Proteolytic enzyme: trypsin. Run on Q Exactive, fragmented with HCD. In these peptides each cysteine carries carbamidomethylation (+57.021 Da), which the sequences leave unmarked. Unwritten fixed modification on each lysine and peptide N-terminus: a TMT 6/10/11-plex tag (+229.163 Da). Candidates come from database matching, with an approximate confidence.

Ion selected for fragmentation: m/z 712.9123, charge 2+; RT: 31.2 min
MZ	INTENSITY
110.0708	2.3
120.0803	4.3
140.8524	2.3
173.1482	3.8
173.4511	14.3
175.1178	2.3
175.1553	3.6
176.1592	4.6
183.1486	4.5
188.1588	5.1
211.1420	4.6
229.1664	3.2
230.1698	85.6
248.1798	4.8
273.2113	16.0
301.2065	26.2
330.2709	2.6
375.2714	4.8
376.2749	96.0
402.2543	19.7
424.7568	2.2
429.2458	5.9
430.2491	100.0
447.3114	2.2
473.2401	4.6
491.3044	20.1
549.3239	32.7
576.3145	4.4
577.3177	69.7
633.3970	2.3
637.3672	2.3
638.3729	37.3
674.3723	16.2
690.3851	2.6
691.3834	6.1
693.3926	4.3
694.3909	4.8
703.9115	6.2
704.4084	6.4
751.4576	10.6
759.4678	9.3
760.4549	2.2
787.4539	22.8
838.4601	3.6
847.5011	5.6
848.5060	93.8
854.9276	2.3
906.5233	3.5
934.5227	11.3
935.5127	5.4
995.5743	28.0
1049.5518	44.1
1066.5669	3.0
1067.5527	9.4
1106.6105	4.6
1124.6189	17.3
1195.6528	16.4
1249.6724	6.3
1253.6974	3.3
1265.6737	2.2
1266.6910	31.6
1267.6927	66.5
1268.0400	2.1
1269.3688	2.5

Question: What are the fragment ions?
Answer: 376.2749 is y1 +K, 491.3044 is y2 +D, 638.3729 is y3 +F, 751.4576 is y4 +I, 848.5060 is y5 +P, 424.7568 is y5²⁺, 995.5743 is y6 +F, 1124.6189 is y7 +E, 301.2065 is b1 +A, 430.2491 is b2 +E, 577.3177 is b3 +F, 674.3723 is b4 +P, 787.4539 is b5 +I, 934.5227 is b6 +F, 1049.5518 is b7 +D, 1106.6105 is y7-H2O, 273.2113 is a1, 402.2543 is a2, 549.3239 is a3, 906.5233 is a6, 703.9115 is prec-H2O²⁺, 183.1486 is int. PI-CO, 211.1420 is int. PI, 473.2401 is int. PIFD, 120.0803 is imm F, 230.1698 is tag ion, 704.4084 is prec-H2O²⁺+i

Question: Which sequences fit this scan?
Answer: AEFPIFDK [0.99]